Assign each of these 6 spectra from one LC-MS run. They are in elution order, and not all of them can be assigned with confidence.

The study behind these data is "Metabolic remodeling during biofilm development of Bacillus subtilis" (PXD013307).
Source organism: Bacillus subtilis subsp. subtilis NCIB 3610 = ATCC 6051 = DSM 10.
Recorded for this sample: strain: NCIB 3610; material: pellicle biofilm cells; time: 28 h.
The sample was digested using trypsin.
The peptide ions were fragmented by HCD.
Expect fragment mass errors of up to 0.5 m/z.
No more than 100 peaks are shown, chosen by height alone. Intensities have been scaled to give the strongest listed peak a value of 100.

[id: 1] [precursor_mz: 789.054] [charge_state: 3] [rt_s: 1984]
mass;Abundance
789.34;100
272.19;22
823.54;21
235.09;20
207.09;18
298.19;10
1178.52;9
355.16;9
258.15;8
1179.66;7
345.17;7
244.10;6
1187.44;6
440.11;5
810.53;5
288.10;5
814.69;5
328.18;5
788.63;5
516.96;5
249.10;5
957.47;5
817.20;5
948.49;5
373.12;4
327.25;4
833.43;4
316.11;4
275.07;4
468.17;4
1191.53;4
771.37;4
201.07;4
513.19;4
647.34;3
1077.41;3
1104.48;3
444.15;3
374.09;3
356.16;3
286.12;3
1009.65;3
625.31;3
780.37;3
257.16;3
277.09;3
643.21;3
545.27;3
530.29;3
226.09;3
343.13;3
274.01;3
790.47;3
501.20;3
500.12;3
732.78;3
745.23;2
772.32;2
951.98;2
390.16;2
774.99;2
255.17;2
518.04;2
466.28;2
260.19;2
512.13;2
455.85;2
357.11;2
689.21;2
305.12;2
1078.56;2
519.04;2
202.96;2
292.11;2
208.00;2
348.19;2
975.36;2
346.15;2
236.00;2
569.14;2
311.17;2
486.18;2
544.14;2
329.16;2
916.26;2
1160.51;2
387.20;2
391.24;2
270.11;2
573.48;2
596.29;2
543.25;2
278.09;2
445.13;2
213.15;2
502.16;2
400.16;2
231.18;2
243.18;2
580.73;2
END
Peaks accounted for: 207.09 (a2); 235.09 (b2); 328.18 (y2-NH3); 345.17 (y2); 348.19 (b3); 545.27 (y4); 580.73 (y10-H2O 2+); 774.99 (y14 2+); 810.53 (b16 2+); 823.54 (y15 2+); 833.43 (y7); 948.49 (y8); 951.98 (y18 2+); 1009.65 (y19 2+); 1077.41 (y9); 1078.56 (y9 isotope); 1160.51 (y10-H2O); 1178.52 (y10); 1179.66 (y10 isotope); 1187.44 (b12)
Leading candidate: YALDGAEPAEGITEDSSNTVK[Butyryl]K, 80%; YALDGAEPAEGITEDSSNTVKK[Butyryl], 5%

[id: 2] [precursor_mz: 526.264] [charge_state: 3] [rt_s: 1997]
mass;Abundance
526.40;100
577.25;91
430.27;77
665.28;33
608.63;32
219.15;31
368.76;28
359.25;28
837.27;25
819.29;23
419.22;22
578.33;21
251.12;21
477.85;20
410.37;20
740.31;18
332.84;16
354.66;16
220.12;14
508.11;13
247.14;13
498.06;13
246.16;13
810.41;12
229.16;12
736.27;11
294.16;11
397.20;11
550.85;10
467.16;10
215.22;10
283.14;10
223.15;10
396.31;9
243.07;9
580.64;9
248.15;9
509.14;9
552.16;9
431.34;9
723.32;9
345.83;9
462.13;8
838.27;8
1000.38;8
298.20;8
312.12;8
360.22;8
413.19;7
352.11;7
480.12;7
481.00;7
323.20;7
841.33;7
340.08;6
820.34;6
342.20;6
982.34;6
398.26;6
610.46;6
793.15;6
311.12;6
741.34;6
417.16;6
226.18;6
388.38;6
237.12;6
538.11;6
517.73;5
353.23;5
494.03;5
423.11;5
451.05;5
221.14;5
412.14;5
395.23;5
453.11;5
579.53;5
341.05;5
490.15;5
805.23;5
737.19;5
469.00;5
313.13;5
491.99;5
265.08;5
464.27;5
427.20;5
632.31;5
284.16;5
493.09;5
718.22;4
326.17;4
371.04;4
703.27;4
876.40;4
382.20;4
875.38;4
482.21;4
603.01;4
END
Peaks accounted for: 223.15 (a2); 246.16 (y2); 251.12 (b2); 342.20 (y3-NH3); 352.11 (b3); 359.25 (y3); 360.22 (y3 isotope); 368.76 (b7 2+); 410.37 (b8-H2O 2+); 413.19 (y4-NH3); 419.22 (b8 2+); 430.27 (y4); 431.34 (y4 isotope); 467.16 (b4); 577.25 (y5); 578.33 (y5 isotope); 723.32 (y6-NH3); 736.27 (b7); 737.19 (b7 isotope); 740.31 (y6); 741.34 (y6 isotope); 819.29 (b8-H2O); 820.34 (b8-H2O isotope); 837.27 (b8); 838.27 (b8 isotope); 841.33 (y7); 1000.38 (b9)
Leading candidate: HLTDAT[Dehydrated]DTYFAIAR, 60%; HLT[Dehydrated]DATDTYFAIAR, 10%; HLTD[Dehydrated]ATDTYFAIAR, 10%; HLTDATD[Dehydrated]TYFAIAR, 10%

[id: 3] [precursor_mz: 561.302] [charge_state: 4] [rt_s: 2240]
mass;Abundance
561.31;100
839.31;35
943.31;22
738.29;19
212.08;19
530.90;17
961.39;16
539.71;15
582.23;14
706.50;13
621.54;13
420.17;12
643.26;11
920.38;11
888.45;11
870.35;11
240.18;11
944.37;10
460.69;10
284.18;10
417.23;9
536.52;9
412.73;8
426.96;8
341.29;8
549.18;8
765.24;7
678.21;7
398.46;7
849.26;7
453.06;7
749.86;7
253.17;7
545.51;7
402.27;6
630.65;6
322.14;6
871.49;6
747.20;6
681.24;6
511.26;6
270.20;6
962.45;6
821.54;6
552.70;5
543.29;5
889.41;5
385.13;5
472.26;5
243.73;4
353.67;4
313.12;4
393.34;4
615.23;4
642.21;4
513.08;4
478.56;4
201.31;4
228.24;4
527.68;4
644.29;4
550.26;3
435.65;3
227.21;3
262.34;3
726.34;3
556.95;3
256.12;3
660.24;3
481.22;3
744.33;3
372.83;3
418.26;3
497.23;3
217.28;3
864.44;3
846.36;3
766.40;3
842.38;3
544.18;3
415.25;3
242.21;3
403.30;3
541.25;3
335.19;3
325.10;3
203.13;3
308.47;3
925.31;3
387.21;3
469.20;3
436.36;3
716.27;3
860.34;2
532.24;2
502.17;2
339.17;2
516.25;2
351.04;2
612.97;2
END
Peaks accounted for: nothing assigned
Leading candidate: no peptide assigned

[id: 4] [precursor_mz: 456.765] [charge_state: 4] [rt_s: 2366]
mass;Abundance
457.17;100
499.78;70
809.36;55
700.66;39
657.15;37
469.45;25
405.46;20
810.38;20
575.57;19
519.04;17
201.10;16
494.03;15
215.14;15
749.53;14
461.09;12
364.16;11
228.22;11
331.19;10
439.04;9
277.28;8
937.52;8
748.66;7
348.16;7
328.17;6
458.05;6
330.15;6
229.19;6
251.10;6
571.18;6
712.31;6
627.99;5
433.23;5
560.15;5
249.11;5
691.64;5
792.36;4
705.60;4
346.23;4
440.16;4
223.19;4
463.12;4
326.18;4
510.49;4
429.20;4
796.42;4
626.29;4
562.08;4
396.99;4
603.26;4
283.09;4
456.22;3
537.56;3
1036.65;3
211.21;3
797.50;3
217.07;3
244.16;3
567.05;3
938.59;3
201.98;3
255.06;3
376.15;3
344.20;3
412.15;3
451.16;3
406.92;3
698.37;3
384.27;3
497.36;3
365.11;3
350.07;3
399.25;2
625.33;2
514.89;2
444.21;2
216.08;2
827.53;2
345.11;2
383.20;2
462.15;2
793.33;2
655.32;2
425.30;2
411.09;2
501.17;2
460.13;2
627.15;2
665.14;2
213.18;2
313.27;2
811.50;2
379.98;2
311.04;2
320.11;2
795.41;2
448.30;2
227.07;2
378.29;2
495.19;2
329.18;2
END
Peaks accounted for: 215.14 (b2); 328.17 (b3); 331.19 (y3); 405.46 (y8 2+); 425.30 (b4); 469.45 (y9 2+); 499.78 (y14 3+ or b9-H2O 2+); 519.04 (y10 2+); 575.57 (y11 2+); 655.32 (y6); 657.15 (y12 2+); 700.66 (y13 2+); 712.31 (y7); 809.36 (y8); 810.38 (y8 isotope); 937.52 (y9); 938.59 (y9 isotope); 1036.65 (y10)
Leading candidate: VDIPSYLVKPGQT[Dehydrated]IGVR, 85%; anything else, 15%

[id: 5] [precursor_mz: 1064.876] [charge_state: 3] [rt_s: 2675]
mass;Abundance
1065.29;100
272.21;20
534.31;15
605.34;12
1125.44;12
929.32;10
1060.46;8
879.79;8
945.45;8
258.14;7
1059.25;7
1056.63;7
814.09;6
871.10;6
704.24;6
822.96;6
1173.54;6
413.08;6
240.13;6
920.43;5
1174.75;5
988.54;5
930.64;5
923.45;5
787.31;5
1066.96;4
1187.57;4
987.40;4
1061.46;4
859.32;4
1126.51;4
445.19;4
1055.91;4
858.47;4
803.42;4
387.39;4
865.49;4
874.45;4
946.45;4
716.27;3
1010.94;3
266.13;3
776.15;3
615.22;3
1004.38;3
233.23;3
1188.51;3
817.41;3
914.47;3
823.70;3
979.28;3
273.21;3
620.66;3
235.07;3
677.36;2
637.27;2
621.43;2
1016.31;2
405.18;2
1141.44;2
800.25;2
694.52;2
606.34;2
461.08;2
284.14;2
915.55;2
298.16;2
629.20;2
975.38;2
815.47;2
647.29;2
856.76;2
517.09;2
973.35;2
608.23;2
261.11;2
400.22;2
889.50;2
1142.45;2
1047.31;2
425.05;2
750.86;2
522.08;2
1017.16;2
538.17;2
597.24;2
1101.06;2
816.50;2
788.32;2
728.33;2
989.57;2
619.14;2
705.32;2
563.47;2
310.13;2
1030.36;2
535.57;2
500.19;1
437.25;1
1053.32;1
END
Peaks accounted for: 258.14 (b2); 272.21 (y2); 400.22 (y3); 405.18 (b3); 716.27 (y6); 728.33 (b6); 787.31 (y7); 788.32 (y7 isotope); 822.96 (b14 2+); 858.47 (y8); 865.49 (b7); 879.79 (b15 2+); 929.32 (y17 2+ or b16 2+); 945.45 (y9); 946.45 (y9 isotope); 1060.46 (y10); 1061.46 (y10 isotope); 1066.96 (b18 2+); 1173.54 (y11)
Leading candidate: EQFPILHQQVN[Deamidated]GHDLVYLDSAATSQKPR, 95%

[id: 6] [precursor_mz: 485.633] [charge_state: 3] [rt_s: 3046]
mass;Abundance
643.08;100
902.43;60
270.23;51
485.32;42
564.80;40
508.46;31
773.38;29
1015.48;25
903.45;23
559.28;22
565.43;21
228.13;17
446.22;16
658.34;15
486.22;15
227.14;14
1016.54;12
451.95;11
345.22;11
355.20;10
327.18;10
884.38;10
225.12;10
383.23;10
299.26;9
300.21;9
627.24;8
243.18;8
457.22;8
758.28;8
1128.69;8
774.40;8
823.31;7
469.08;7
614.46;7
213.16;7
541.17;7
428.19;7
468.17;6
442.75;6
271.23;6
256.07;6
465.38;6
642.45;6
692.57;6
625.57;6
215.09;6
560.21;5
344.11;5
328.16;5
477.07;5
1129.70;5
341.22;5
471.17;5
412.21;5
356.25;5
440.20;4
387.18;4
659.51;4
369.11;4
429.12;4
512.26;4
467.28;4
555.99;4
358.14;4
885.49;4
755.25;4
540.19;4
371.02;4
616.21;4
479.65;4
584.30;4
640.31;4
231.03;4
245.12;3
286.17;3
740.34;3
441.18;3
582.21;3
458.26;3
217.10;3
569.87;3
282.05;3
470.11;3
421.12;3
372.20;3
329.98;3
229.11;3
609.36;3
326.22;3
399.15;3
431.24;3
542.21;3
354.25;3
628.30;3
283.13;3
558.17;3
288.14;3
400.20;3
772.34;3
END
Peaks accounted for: 228.13 (b3); 327.18 (b4 or y2-H2O); 345.22 (y2); 387.18 (y6 2+); 428.19 (y3-H2O); 440.20 (b5); 446.22 (y3); 451.95 (y7 2+); 508.46 (y8 2+); 559.28 (y4); 560.21 (y4 isotope); 564.80 (y9 2+); 640.31 (y5-H2O); 643.08 (y11 2+); 658.34 (y5); 659.51 (y5 isotope); 773.38 (y6); 774.40 (y6 isotope); 902.43 (y7); 903.45 (y7 isotope); 1015.48 (y8); 1016.54 (y8 isotope); 1128.69 (y9); 1129.70 (y9 isotope)
Leading candidate: AVGVLIEDVLTK[Butyryl]K, 70%; AVGVLIEDVLTKK[Butyryl], 15%; anything else, 15%